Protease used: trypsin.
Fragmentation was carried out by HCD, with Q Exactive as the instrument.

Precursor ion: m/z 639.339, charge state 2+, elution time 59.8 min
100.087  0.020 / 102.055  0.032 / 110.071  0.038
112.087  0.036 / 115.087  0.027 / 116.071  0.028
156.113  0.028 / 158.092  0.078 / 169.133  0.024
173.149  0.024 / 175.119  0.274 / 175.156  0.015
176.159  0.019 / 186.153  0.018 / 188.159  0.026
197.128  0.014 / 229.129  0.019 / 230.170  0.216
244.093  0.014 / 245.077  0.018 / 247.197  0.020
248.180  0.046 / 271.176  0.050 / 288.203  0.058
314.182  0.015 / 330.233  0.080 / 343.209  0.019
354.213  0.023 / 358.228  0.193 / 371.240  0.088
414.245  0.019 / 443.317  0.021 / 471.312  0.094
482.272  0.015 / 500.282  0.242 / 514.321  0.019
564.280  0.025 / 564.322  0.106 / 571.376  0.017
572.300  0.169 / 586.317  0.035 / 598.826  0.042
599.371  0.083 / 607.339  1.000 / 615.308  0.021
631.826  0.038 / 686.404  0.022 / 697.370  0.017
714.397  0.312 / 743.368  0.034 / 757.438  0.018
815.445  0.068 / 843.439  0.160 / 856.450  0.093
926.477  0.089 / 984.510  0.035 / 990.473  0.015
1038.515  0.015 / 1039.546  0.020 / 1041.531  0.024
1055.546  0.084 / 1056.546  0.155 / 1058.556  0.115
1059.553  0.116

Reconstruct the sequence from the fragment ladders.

Precursor neutral mass is 1276.663 Da (m/z 639.339, charge state 2+).

Reading the y ions from the C-terminus, with water plus a proton (19.018) as the start:
y1 175.119: +156.101 = R
y2 288.203: +113.084 = L/I
y4 564.280: +276.077 = a gap that could be E + M(+15.99)
The whole peptide (MH+) lies 713.39 above the last y ion, matching a stretch of undetermined residues

Series: b; read from: N-terminus; start: a proton (1.007):
b1 358.228: +357.221 = Q with the terminal +229.16
b2 471.312: +113.084 = L/I
b3 599.371: +128.059 = Q
b4 714.397: +115.026 = D
b5 843.439: +129.042 = E
b6 990.473: +147.034 = M(+15.99)
Last b ion to MH+ minus water: 269.19 = a gap that could be L/I + R

The peptide in the match is (tmt)-QLQDEM(ox)LR, at 1276.665 Da by calculation. Telling L from I takes more than these masses.

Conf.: firm
Marked peaks: Imm-E at 102.055, Imm-R-NH3 at 112.087, y1-NH3 at 158.092, y1 at 175.119, cleaved tag at 230.170, y2-NH3 at 271.176, y2 at 288.203, a1 at 330.233, b1 at 358.228, y3-CH4SO at 371.240, a2 at 443.317, b2 at 471.312, y4-CH4SO at 500.282, y4 at 564.280, a3 at 571.376, b3 at 599.371, precursor-CH4SO²⁺ at 607.339, y5-CH4SO at 615.308, a4 at 686.404, b4-NH3 at 697.370, b4 at 714.397, y6-CH4SO at 743.368, a5 at 815.445, b5 at 843.439, y7-CH4SO at 856.450, b6-CH4SO at 926.477, b6 at 990.473